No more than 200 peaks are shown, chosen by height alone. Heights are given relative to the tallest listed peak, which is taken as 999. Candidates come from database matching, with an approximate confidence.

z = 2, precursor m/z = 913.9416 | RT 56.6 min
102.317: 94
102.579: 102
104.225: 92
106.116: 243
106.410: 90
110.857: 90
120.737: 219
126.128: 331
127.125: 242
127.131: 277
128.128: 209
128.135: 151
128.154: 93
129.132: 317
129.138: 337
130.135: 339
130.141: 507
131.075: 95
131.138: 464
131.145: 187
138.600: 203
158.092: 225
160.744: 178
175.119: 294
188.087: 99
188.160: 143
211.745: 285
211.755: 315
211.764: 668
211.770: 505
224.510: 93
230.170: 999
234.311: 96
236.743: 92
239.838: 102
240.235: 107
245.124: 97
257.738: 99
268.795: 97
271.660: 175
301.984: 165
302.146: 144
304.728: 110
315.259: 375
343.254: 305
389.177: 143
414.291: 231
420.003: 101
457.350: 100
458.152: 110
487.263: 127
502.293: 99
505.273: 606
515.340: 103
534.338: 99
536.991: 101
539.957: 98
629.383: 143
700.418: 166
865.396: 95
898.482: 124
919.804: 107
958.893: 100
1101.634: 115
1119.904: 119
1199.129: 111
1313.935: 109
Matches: {"[+229.1629]-LATGGAM[+15.9949]DTSGDVSGSR": "almost certain, 99%"}
Theoretical neutral mass: 1825.8679 Da; Precursor error: +0.4 ppm; Explained intensity: 56%; Stretches of unproven order: M7-D8, T9-D12, V13-S16
Explained peaks: 126.13: tag reporter, 127.13: tag reporter, 127.13: tag reporter, 128.13: tag reporter, 128.14: tag reporter, 129.13: tag reporter, 129.14: tag reporter, 130.14: tag reporter, 130.14: tag reporter, 131.14: tag reporter, 131.15: tag reporter, 158.09: y_1-NH3, 175.12: y_1, 230.17: intact tag, 245.12: y_2-NH3, 302.15: y_3-NH3, 315.26: a_1, 343.25: b_1, 389.18: y_4-NH3, 414.29: b_2, 487.26: y_5-H2O, 505.27: y_5, 515.34: b_3, 629.38: b_5, 700.42: b_6, 865.40: y_9, 898.48: b_8-CH4SO

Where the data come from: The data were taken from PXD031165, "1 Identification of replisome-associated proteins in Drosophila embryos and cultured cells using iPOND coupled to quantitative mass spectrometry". Origin (species): Drosophila melanogaster. Proteolysis was carried out with trypsin. How were the ions fragmented? By HCD.